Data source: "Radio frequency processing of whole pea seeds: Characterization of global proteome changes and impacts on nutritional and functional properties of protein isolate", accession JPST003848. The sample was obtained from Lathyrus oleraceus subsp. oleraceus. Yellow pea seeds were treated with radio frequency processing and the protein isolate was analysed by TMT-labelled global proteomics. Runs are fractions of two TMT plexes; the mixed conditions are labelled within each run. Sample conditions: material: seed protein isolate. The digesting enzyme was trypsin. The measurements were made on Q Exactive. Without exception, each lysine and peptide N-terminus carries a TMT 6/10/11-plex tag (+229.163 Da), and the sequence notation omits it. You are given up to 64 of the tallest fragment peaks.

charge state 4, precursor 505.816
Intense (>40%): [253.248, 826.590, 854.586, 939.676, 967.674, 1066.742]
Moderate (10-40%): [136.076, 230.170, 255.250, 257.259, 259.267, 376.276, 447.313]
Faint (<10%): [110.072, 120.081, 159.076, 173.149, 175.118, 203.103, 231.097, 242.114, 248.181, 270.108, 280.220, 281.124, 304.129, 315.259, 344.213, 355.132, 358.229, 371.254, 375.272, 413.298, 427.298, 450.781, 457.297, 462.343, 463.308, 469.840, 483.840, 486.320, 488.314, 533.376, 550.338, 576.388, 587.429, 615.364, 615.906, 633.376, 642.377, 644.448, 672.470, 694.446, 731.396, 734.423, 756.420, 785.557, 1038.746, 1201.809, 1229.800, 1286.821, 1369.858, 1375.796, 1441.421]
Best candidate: KGPLIVYGTEGAK [almost certain, 99%]
Elemental formula: C85[13C]12H161N18[15N]3O24
Explained intensity: 74%
Bonds covered: 11 of 12
Protein's organism: Pisum sativum
Measured neutral mass: 2019.235 Da
Stretches of unproven order: E10-G11
Explained peaks:
- Imm-Y, 136.076
- GT internal, 159.076
- TE-CO internal, 203.103
- tag ion, 230.170
- TE internal, 231.097
- b3²⁺, 371.254
- y1, 376.276
- y2, 447.313
- y3-H2O, 486.320
- b1, 587.429
- y4-H2O, 615.364
- y4, 633.376
- b2, 644.448
- b9²⁺, 694.446
- y5, 734.423
- a4, 826.590
- b4, 854.586
- a5, 939.676
- b5, 967.674
- a6, 1038.746
- b6, 1066.742
- a7, 1201.809
- b7, 1229.800
- b8, 1286.821
- b9-H2O, 1369.858